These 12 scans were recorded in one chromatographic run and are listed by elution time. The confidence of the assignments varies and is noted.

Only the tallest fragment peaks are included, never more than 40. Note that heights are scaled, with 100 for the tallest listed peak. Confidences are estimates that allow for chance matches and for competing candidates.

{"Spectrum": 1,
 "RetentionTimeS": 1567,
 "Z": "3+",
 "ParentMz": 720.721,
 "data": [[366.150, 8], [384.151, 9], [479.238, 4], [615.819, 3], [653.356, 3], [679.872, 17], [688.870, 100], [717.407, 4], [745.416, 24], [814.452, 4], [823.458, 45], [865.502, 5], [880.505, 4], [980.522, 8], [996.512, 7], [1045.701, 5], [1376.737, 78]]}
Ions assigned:
688.870  y12 2+
1376.737  y12
823.458  y15 2+
745.416  y13 2+
679.872  y12-H2O 2+
384.151  b4-H2O
980.522  y8
865.502  y7
814.452  y15-H2O 2+
Peptide: EGQSIGVIPEGIDK[+57.0215]NGKPHK
Probability: 0.15
Also possible: EGQSIGVIPEGIDKNGK[+57.0215]PHK [0.15]; EGQSIGVIPEGIDKNGKPH[+57.0215]K [0.10]
The doubt is over which residue is modified.

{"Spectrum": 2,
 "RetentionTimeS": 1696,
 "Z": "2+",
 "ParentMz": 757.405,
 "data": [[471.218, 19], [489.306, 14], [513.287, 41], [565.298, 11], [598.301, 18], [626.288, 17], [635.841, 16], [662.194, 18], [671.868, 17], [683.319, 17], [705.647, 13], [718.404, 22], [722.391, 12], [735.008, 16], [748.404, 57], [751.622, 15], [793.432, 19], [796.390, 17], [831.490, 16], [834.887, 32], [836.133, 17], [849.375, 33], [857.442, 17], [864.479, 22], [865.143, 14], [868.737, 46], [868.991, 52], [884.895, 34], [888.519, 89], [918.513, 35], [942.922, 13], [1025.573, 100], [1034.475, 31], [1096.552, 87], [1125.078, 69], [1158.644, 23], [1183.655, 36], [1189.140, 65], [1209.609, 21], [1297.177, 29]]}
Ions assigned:
1025.573  y11
888.519  y10
1096.552  b13
748.404  precursor-H2O 2+
513.287  y11 2+
1183.655  y13
718.404  y8
1209.609  b14
471.218  b6-H2O
796.390  b9
626.288  b7
683.319  b8
831.490  y9
635.841  y14 2+
489.306  y5
Peptide: ATASSAHGLGTAALSAK
Probability: 0.99

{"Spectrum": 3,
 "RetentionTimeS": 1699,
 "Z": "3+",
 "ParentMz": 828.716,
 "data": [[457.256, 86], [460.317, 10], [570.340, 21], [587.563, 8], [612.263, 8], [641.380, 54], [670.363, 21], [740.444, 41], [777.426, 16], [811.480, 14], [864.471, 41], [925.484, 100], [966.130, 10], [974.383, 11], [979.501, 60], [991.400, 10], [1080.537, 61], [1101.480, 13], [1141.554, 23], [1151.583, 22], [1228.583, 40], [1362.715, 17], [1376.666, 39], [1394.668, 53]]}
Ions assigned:
1080.537  y10
979.501  y9
1394.668  y14
864.471  y8
1376.666  y14-H2O
1151.583  y11
777.426  y7
974.383  b11-NH3
460.317  y4
991.400  b11
Peptide: AESSSASENGAVGGEATDSSTETVIK
Probability: 0.90

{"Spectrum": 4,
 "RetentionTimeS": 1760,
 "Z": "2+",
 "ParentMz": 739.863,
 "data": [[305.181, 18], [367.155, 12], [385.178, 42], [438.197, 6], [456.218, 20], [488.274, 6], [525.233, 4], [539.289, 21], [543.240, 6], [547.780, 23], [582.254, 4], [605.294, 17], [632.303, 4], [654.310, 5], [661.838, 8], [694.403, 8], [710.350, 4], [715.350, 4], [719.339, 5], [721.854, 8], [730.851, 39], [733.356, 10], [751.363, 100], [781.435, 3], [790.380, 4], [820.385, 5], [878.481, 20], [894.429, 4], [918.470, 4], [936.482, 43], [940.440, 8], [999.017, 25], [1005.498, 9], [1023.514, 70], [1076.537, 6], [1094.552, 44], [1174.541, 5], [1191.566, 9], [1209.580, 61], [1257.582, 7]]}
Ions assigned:
751.363  y7
1023.514  y10
1209.580  y12
1094.552  y11
936.482  y9
385.178  b3
730.851  precursor-H2O 2+
547.780  y11 2+
539.289  y5
305.181  y3
605.294  y12 2+
733.356  y7-H2O
1191.566  y12-H2O
1005.498  y10-H2O
661.838  y13 2+
940.440  b9
1257.582  b12-H2O
438.197  b4-H2O
1076.537  y11-H2O
543.240  b5
654.310  y6
1174.541  b11
525.233  b5-H2O
582.254  b6-H2O
710.350  b7-H2O
918.470  y9-H2O
Peptide: [+27.9949]-QLDASGKPDSFTGK
Probability: 0.90

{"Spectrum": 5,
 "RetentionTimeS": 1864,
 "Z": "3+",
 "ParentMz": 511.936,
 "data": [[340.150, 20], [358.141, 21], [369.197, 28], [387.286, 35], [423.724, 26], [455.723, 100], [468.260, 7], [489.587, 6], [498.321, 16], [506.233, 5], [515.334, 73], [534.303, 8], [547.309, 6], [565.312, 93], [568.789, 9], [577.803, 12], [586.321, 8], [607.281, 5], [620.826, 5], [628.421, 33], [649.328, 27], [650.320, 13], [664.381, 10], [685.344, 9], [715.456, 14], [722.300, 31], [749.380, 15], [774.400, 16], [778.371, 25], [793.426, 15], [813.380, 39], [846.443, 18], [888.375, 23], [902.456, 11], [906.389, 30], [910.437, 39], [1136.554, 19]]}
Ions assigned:
515.334  y4
628.421  y5
722.300  b6
906.389  b8
888.375  b8-H2O
715.456  y6
607.281  b5
Peptide: TS[+27.9949]FKDDPSLQIVR
Probability: 0.15
Also possible: [+27.9949]-TSFKDDPSLQIVR [0.10]; T[+27.9949]SFKDDPSLQIVR [0.10]
The doubt is over which residue is modified.

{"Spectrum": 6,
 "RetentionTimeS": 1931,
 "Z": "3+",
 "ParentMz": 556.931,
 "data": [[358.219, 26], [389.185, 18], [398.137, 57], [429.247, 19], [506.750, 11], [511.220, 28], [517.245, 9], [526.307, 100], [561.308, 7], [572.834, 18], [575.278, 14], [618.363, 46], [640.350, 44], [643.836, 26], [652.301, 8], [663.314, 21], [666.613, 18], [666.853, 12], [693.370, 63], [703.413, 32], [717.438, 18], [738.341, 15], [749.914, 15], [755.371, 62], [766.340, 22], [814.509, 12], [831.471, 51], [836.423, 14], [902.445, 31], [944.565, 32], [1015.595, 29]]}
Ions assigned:
526.307  y5
755.371  y7
398.137  b3
640.350  y6
902.445  y8
511.220  b4
429.247  y4
389.185  int(M[+15.9949]LQ)
738.341  y7-NH3
506.750  y9-H2O 2+
517.245  int(M[+15.9949]LQQ)
Peptide: SYM[+15.9949]LQQFDNPANPK
Probability: 0.99

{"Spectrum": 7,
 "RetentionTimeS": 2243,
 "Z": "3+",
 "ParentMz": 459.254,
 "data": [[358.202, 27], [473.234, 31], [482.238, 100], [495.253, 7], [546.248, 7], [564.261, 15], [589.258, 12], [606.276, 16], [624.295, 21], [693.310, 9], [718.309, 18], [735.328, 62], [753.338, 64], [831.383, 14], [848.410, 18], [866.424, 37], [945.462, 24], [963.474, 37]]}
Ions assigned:
482.238  y8 2+
753.338  y6
735.328  y6-H2O
963.474  y8
866.424  y7
473.234  y8-H2O 2+
945.462  y8-H2O
624.295  y5
848.410  y7-H2O
606.276  y5-H2O
Peptide: VISIPLEELPNK with an aluminium ion in place of three protons (+23.958 Da); the site is not settled
Probability: 0.40

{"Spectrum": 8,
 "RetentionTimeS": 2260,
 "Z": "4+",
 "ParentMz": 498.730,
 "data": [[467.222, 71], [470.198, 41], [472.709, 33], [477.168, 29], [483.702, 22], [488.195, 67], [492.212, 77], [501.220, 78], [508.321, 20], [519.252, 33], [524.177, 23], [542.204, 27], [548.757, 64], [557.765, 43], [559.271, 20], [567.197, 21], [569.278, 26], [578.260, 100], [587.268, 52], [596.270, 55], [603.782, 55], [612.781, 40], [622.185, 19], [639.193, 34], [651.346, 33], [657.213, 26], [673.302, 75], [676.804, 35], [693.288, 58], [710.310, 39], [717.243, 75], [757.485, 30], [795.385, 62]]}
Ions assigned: -
Peptide: no reliable match

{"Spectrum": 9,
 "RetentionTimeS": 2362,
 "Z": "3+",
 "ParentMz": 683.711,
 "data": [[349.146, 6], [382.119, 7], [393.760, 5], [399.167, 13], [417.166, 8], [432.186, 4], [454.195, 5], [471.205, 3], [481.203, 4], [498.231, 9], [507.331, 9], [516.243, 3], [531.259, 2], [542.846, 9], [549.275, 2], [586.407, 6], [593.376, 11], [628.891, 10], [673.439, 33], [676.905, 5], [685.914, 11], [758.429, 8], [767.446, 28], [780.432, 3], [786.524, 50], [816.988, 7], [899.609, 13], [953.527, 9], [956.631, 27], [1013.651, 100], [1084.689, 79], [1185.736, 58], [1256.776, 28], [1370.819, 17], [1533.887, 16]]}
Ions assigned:
1013.651  y9
1084.689  y10
1185.736  y11
786.524  y6
673.439  y5
1256.776  y12
767.446  y14 2+
956.631  y8
1370.819  y13
1533.887  y14
399.167  b4-H2O
899.609  y7
593.376  y11 2+
685.914  y13 2+
628.891  y12 2+
507.331  y9 2+
542.846  y10 2+
498.231  b5-H2O
816.988  y15 2+
586.407  y4
676.905  y13-H2O 2+
516.243  b5
Peptide: SNNTVYNATAGGIISK[+57.0215]ILR
Probability: 0.70

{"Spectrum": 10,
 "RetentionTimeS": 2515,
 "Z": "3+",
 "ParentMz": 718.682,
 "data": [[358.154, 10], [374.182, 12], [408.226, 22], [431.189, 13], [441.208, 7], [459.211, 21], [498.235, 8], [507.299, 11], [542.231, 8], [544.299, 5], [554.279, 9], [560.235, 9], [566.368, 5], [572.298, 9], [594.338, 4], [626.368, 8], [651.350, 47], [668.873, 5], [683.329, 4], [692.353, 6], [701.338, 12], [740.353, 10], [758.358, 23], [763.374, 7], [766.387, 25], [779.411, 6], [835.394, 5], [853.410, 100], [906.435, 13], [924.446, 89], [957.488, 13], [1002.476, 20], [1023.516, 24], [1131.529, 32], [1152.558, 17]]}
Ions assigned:
853.410  y8
924.446  y9
651.350  y6
1131.529  b10
1023.516  y10
758.358  b7
408.226  y3
459.211  b4
1002.476  b9
1152.558  y11
906.435  y9-H2O
701.338  b6
507.299  y4
740.353  b7-H2O
554.279  b5-H2O
572.298  b5
835.394  y8-H2O
544.299  a5
683.329  b6-H2O
Peptide: TLDEIEGPFEVASDGSVNFK
Probability: 0.99

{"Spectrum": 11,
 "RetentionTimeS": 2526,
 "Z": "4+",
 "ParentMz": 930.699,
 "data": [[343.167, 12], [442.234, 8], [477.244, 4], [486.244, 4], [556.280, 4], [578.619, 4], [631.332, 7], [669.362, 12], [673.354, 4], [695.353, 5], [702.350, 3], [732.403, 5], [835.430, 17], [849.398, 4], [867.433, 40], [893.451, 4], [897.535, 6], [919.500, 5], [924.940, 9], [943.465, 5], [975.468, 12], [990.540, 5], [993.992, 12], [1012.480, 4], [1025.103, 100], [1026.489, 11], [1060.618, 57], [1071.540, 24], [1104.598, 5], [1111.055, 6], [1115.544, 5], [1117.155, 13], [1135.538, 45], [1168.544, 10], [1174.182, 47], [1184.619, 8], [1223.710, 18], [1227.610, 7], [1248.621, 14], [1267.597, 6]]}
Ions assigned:
867.433  y15 2+
975.468  y17 2+
1168.544  y21 2+
924.940  y16 2+
631.332  b6
1267.597  b12-H2O
1111.055  y20 2+
849.398  b8
578.619  y15 3+
702.350  b7
Peptide: GGQQFLAM[+15.9949]YSSVVDGITTDPAAMVLPLDDHM[+31.9898]VHR
Probability: 0.15
Also possible: GGQQFLAM[+15.9949]YSSVVDGITTDPAAM[+31.9898]VLPLDDHMVHR [0.15]
The doubt is over which residue is modified.

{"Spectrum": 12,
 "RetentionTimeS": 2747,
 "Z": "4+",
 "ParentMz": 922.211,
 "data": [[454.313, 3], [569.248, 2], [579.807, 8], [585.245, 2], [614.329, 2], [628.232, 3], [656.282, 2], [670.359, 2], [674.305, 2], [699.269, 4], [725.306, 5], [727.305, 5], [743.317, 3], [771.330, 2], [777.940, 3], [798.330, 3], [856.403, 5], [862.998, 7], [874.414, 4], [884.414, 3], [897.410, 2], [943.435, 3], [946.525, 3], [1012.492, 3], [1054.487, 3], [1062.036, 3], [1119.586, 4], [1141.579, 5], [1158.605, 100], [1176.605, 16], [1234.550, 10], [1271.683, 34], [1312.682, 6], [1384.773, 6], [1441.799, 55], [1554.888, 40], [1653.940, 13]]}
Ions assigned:
1158.605  y10
1441.799  y13
1554.888  y14
1271.683  y11
1176.605  y21 2+
1653.940  y15
1234.550  b13
579.807  y10 2+
862.998  y16 2+
1384.773  y12
1141.579  y10-NH3
856.403  b9-H2O
874.414  b9
946.525  y8
743.317  b8-H2O
777.940  y14 2+
943.435  b10-H2O
674.305  b7
Peptide: VATEDASSLSTGDVADDYYAVLGLLPDATQEEIKK isolated at M+1
Probability: 0.90

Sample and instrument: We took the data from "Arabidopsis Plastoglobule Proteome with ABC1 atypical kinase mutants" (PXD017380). Species of origin: Arabidopsis thaliana. Thylakoids pelleted from leaf homogenate; plastoglobules released by sonication and floated on sucrose, lyophilized; SDS-PAGE, lanes cut into 7 or 9 slices, in-gel trypsin digestion; label-free nano-LC-MS/MS on Q Exactive. Recorded for this sample: strain: Col-0; time: 2.5 weeks growth; medium: soil, 16 hour photoperiod. The peptides result from digestion with trypsin. What were the spectra measured on? Q Exactive.